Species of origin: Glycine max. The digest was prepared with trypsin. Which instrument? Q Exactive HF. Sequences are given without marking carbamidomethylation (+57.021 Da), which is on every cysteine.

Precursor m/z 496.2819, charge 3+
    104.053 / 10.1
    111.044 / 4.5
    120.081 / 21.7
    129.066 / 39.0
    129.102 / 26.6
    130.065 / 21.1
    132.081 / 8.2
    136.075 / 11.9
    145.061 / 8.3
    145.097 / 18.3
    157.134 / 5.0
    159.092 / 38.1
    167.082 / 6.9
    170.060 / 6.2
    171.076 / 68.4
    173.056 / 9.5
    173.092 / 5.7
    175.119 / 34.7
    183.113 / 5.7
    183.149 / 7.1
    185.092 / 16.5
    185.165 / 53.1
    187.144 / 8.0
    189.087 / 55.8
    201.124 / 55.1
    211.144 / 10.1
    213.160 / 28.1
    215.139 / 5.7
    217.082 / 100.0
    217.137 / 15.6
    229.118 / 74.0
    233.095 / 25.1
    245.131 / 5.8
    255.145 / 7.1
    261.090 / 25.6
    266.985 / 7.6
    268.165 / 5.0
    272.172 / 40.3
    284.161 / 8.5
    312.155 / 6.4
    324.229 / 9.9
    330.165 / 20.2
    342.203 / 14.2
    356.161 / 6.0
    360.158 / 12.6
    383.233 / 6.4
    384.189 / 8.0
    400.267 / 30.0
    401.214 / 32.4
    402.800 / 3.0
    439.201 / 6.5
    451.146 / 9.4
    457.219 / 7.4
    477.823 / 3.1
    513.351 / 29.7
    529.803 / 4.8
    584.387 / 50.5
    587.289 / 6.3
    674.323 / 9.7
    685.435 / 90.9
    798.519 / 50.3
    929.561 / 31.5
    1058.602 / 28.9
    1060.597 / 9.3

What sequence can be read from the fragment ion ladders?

Taking the precursor at m/z 496.2819 with its charge of 3+, we get a neutral mass of 1485.824 Da.

y-ion series, C-terminus onward, starting at 19.018 (water plus a proton):
y1 175.119: +156.101 = R
y2 272.172: +97.053 = P
y3 400.267: +128.095 = K
y4 513.351: +113.084 = L/I
y5 584.387: +71.036 = A
y6 685.435: +101.048 = T
y7 798.519: +113.084 = L/I
y8 929.561: +131.042 = M
y9 1058.602: +129.041 = E
End of the y ladder to MH+: 428.23 = a gap (residues unknown)

The b-ion series, read from the N-terminus, with a start of 1.007 (one proton):
b2 217.082: +216.075 = a gap (could be D + T, or E + S, in either order)
b3 330.165: +113.083 = L/I

Between the cleavages of b 330.165 and y 1058.602, by the precursor mass: 99.07 = V

That gives (216.075 Da)LVEMLTALKPR; these steps do not settle the rest. L stands for leucine or isoleucine, which have the same mass.

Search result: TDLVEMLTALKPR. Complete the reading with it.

216.075: TD, 216.075 by calculation
The peptide's calculated mass is 1485.823 Da.

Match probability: 99%
Labelled peaks: 104.053 imm(M), 145.097 int(TA-28), 173.092 int(TA), 175.119 y1, 185.165 int(LV-28), 187.144 int(LT-28), 189.087 a2, 201.124 int(DL-28), 213.160 int(LV), 215.139 int(LT), 217.082 b2, 217.137 int(ML-28), 229.118 int(DL), 233.095 int(EM-28), 245.131 int(ML), 255.145 y2-17, 261.090 int(EM), 272.172 y2, 312.155 b3-18, 330.165 b3, 342.203 int(LVE), 360.158 int(VEM), 400.267 y3, 513.351 y4, 529.803 y9(2+), 584.387 y5, 685.435 y6, 798.519 y7, 929.561 y8, 1058.602 y9